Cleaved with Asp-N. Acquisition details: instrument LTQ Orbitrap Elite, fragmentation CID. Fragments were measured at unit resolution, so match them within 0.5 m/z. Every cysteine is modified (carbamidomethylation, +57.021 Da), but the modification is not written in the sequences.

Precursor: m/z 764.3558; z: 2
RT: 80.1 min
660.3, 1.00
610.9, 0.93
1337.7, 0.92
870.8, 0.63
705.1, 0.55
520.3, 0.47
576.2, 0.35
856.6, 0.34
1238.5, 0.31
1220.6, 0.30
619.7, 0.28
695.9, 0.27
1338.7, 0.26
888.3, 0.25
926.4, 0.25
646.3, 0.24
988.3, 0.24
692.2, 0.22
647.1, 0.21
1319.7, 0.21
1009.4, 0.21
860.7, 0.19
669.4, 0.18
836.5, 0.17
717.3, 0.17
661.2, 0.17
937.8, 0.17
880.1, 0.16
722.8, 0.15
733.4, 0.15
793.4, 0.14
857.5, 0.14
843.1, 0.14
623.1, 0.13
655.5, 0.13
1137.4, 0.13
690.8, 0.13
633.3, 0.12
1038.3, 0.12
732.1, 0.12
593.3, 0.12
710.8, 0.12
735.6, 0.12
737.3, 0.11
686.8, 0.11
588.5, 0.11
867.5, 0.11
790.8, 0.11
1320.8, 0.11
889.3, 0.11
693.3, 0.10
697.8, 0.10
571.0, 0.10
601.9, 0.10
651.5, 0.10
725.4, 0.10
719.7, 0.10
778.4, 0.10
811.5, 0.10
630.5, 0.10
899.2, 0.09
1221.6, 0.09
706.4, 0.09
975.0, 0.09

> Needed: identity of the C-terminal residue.
That is threonine (T).

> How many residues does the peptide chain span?
A total of 13 residues.

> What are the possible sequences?
DTLEEEYEKTVAT
How sure: near certain, 99%

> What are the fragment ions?
705.1 (b12++); 717.3 (b6); 811.5 (y7); 1009.4 (b8); 1137.4 (b9); 1220.6 (b10-H2O); 1221.6 (b10-H2O isotope); 1238.5 (b10); 1319.7 (b11-H2O); 1320.8 (b11-H2O isotope); 1337.7 (b11); 1338.7 (b11 isotope)

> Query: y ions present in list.
y7.

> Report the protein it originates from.
Probable importin subunit beta-4 (kap123, O60100), residues 747 to 759.

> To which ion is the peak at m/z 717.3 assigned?
m/z 717.3 = b6; the first 6 residues (DTLEEE), charge 1+.

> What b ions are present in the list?
b6, b8, b9, b10, b11 and b12.